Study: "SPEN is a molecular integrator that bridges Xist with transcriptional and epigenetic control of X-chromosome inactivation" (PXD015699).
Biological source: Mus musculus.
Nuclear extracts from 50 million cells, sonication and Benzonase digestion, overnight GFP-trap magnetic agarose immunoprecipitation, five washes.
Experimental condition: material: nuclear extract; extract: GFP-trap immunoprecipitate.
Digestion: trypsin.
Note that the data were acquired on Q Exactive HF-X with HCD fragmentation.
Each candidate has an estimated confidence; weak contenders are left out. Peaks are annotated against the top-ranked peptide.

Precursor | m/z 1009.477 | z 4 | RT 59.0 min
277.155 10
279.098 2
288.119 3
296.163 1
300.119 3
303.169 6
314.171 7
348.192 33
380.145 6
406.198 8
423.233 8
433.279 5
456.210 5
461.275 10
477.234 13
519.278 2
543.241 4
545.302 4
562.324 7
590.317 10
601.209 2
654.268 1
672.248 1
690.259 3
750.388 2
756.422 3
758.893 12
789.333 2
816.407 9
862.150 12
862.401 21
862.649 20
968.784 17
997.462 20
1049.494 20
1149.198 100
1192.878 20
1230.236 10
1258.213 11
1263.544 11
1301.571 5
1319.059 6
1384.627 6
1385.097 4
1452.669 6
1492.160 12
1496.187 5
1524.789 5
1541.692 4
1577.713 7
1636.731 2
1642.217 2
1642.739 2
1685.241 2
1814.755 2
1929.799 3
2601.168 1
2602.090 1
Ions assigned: y7++ 423.233, y13++ 758.893, y14++ 816.407, y27+++ 997.462, y29+++ 1049.494, y32+++ 1149.198, b3 348.192, b4 461.275, b5 590.317, y13-NH3++ 750.388, b31-NH3++ 1636.731, a4 433.279, a5 562.324, internal LY 277.155, internal ETG 288.119, internal PSD 300.119, internal YLE 406.198, internal PTQE 456.210, internal LYLE 519.278, internal PSDGVS 543.241
Likeliest peptide: ALYLEPSDGVSPTQETGEAQSQDDERSALDVASEQRR [possible, 60%]
Neutral mass: 4033.879 Da